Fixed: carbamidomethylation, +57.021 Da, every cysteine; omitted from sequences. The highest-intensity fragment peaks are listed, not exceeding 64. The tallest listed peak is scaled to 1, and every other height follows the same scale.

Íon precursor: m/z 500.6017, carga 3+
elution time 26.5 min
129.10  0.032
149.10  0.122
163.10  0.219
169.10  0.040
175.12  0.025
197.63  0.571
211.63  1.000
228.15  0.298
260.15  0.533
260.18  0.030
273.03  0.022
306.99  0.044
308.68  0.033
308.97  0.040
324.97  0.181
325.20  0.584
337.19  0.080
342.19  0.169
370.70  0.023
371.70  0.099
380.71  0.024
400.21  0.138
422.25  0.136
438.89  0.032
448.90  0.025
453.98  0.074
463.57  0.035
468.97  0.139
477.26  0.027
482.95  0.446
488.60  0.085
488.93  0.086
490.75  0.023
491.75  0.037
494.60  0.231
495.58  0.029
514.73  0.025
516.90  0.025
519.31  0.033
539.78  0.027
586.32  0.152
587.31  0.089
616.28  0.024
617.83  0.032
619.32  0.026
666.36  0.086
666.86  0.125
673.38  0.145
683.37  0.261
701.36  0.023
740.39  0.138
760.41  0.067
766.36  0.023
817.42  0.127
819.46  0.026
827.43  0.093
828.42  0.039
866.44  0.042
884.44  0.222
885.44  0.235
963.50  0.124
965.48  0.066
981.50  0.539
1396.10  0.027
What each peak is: y1-18 = 129.10; b3(2+) = 163.10; int(AP) = 169.10; b4(2+) = 211.63; b2 = 228.15; b5(2+) = 260.15; b6(2+) = 308.68; b3 = 325.20; b7(2+) = 337.19; y6(2+) = 342.19; y7(2+) = 370.70; b8-18(2+) = 371.70; b8(2+) = 380.71; b9-18(2+) = 400.21; b4 = 422.25; precursor-18(3+) = 494.60; b5 = 519.31; y11(2+) = 539.78; y5 = 586.32; y6-17 = 666.36; b7 = 673.38; y6 = 683.37; y7 = 740.39; b8 = 760.41; b9 = 817.42; y8 = 827.43; y9-18 = 866.44; y9 = 884.44; y9 13C = 885.44; y10-18 = 963.50; y10 = 981.50
Ranked matches:
1) RAPPPPGSGPPVQDK | 99%
Modifications: none
Elemental formula: C66H106N20O20
Precursor error: -4.0 ppm
Intensity explained: 69%
Protein match: Protein cordon-bleu (COBL, O75128)
Organism: Homo sapiens
Precursor neutral mass: 1498.783 Da

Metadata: Material from Homo sapiens was analysed. The sample was digested using trypsin. Acquired with HCD fragmentation.